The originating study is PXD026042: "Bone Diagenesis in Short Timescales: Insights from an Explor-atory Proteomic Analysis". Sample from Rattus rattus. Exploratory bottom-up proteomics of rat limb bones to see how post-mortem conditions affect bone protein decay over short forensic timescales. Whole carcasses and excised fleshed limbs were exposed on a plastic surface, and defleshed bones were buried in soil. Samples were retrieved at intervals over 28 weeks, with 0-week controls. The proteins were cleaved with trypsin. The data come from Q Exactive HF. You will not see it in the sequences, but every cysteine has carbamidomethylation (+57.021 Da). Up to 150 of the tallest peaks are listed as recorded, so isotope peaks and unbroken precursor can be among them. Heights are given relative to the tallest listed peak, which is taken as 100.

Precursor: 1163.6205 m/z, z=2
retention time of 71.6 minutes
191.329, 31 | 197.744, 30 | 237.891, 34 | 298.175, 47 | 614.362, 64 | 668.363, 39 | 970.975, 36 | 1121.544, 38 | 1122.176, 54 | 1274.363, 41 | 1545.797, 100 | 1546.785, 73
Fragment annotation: y6 614.362 | y11 1121.544 | y15 1545.797 | b3 298.175 | b6 668.363
Call: TPVLEQLPVLDASFSDLGAPTR - about even, 60% / none of these - about even, 40%